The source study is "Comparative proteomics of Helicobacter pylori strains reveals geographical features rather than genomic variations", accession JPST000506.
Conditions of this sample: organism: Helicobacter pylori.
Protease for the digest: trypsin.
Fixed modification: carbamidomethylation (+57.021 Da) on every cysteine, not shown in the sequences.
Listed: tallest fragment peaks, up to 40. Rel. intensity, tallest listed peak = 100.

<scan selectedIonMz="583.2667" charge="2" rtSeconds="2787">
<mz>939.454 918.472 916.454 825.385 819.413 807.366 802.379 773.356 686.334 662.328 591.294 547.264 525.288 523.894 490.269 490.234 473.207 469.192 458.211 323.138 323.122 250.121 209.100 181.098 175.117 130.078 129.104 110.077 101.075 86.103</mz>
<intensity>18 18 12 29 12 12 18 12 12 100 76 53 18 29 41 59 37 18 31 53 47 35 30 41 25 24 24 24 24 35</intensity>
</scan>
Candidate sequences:
* EPNYATPMSR [moderate]
* EPNYATPM[+15.9949]AR [very weak]
More than one peptide fits the precursor and some of the fragments.
Neutral mass: 1164.519 Da
Fragment assignments under the best match: y1 = 175.117, b3-H2O = 323.138, y5 = 591.294, y6 = 662.328, b7 = 773.356, y7-H2O = 807.366, y7 = 825.385, y8 = 939.454